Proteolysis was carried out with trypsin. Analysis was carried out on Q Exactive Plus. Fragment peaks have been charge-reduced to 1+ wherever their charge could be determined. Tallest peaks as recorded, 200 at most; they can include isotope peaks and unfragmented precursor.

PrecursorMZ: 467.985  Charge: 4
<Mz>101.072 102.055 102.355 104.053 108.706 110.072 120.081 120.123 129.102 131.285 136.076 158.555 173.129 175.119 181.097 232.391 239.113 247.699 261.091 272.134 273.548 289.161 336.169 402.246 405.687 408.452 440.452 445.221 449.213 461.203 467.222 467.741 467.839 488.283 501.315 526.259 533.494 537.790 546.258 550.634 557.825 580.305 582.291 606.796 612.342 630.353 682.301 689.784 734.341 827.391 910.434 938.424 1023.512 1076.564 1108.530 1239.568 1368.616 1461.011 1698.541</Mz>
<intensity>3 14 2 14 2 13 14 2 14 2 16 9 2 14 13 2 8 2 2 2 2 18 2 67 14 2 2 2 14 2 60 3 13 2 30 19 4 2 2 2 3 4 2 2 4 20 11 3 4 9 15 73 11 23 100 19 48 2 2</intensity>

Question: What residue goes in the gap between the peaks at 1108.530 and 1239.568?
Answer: It works out to 131.038, which fits methionine (M) (residue mass 131.040).

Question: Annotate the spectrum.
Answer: b10 at 1108.530, b8 at 938.424, y3 at 402.246, b12 at 1368.616, y4 at 501.315, y5 at 630.353, b9 2+ at 526.259, b11 at 1239.568, y2 at 289.161, a8 at 910.434, b7 2+ at 405.687, y1 at 175.119, Imm-M at 104.053, Imm-E at 102.055, Imm-H at 110.072, b6 at 682.301, b13 2+ at 734.341, y5-H2O at 612.342, Imm-Q at 101.072, b8-NH3 2+ at 461.203, b10-NH3 2+ at 546.258, y2-NH3 at 272.134, internal EM at 261.091

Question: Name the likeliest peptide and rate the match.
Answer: GREMAHQQIGMEVLNR
Confidence: 99%

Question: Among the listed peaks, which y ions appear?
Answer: y1, y2, y3, y4 and y5.